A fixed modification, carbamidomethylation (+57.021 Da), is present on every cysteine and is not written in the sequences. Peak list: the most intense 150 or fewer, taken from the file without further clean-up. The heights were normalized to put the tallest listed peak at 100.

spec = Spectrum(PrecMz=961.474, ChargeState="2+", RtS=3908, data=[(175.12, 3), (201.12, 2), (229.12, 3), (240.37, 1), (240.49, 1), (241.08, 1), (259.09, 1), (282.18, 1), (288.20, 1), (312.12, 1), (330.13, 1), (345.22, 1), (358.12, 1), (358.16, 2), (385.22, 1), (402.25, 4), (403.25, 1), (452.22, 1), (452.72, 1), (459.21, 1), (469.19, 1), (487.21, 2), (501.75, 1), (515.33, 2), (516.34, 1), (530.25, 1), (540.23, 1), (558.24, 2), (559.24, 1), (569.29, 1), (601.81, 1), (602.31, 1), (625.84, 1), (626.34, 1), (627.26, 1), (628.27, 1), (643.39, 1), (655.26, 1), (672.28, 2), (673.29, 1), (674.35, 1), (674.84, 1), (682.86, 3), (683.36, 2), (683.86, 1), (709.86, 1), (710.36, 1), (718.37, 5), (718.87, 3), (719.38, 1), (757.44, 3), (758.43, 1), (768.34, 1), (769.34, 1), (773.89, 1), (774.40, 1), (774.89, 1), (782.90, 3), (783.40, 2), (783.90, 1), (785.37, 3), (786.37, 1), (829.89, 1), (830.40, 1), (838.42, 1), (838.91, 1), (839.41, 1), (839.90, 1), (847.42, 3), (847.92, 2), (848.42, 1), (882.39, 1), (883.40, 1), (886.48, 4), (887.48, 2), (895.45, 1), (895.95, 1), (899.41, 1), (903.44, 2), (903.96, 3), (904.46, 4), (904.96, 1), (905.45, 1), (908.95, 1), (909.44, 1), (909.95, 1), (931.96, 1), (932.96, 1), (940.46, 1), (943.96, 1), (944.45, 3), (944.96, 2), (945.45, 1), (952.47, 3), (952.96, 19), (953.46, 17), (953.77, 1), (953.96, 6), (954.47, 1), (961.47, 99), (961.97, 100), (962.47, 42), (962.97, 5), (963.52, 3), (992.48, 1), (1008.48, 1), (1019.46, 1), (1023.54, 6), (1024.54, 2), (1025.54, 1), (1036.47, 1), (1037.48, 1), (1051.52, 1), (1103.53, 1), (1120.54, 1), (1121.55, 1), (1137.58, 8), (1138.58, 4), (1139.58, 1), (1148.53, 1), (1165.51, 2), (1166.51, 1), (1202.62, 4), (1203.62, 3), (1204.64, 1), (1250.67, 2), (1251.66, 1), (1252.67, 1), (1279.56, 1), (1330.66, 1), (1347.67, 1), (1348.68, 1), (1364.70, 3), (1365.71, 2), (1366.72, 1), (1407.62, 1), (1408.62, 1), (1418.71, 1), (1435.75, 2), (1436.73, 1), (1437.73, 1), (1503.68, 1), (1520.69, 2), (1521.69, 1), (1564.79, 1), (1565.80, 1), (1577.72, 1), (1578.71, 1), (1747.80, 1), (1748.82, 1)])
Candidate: DLEEANLNHENQLGGLR
Chance of being right: 0.99
Monoisotopic mass: 1920.9290 Da | Matched intensity: 92% | Protein's organism: Pristionchus pacificus | Order taken from the database: none
Fragment ions:
y1: 175.12
y2: 288.20
y3: 345.22
y4: 402.25
y5: 515.33
y6: 643.39
y7: 757.44
y8: 886.48
y9: 1023.54
y10: 1137.58
y10²⁺: 569.29
y11: 1250.67
y11²⁺: 625.84
y12: 1364.70
y12²⁺: 682.86
y13: 1435.75
y13²⁺: 718.37
y14: 1564.79
y14²⁺: 782.90
y15²⁺: 847.42
y16²⁺: 903.96
b2: 229.12
b3: 358.16
b4: 487.21
b5: 558.24
b6: 672.28
b7: 785.37
b8: 899.41
b9: 1036.47
b10: 1165.51
b11: 1279.56
b12: 1407.62
b13: 1520.69
b14: 1577.72
y4-NH3: 385.22
y10-NH3: 1120.54
y12-NH3: 1347.67
y12-NH3²⁺: 674.35
y13-NH3: 1418.71
y13-NH3²⁺: 709.86
y14-H2O²⁺: 773.89
y15-H2O²⁺: 838.42
y15-NH3²⁺: 838.91
y16-NH3²⁺: 895.45
b4-H2O: 469.19
b5-H2O: 540.23
b6-NH3: 655.26
b7-NH3: 768.34
b8-NH3: 882.39
b13-NH3: 1503.68
a2: 201.12
a4: 459.21
a5: 530.25
a9: 1008.48
precursor-H2O²⁺: 952.47
precursor-NH3²⁺: 952.96
precursor²⁺: 961.47
internal EE-H2O: 241.08
internal EE: 259.09
internal EEA-H2O: 312.12
internal EEA: 330.13
y4+i: 403.25
y5+i: 516.34
b5+i: 559.24
y11²⁺+i: 626.34
b6+i: 673.29
y12²⁺+i: 683.36
y12²⁺+2i: 683.86
y13-NH3²⁺+i: 710.36
y13²⁺+i: 718.87
y13²⁺+2i: 719.38
y7+i: 758.43
b7-NH3+i: 769.34
y14²⁺+i: 783.40
y14²⁺+2i: 783.90
b7+i: 786.37
y15-NH3²⁺+i: 839.41
y15²⁺+i: 847.92
y15²⁺+2i: 848.42
b8-NH3+i: 883.40
y8+i: 887.48
y16-NH3²⁺+i: 895.95
y16²⁺+i: 904.46
y16²⁺+2i: 904.96
precursor-NH3²⁺+i: 953.46
precursor-NH3²⁺+2i: 953.96
precursor-NH3²⁺+3i: 954.47
precursor²⁺+i: 961.97
precursor²⁺+2i: 962.47
precursor²⁺+3i: 962.97
y9+i: 1024.54
y9+2i: 1025.54
b9+i: 1037.48
y10-NH3+i: 1121.55
y10+i: 1138.58
y10+2i: 1139.58
b10+i: 1166.51
y11+i: 1251.66
y11+2i: 1252.67
y12-NH3+i: 1348.68
y12+i: 1365.71
y12+2i: 1366.72
b12+i: 1408.62
b13+i: 1521.69
y14+i: 1565.80

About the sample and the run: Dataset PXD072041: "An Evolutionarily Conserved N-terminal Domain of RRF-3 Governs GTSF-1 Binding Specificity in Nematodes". The study covers Caenorhabditis briggsae and Pristionchus pacificus. The study tests whether the nematode GTSF-1 binds the RNA-dependent RNA polymerase RRF-3, rather than PIWI, across nematode species, and maps the binding domain. Immunoprecipitation with mass spectrometry of GTSF-1 from gravid adult lysates of C. briggsae and P. pacificus was compared with rabbit IgG control pull-downs or gtsf-1 deletion animals, with 4 biological replicates. Sample details: material: whole animals (gravid adults); genotype: wild type; treatment: IgG control (rabbit IgG); time: adult; extract: immunoprecipitation. Peptides were produced with trypsin as the protease. Precursors were fragmented using HCD; instrument: Q Exactive Plus.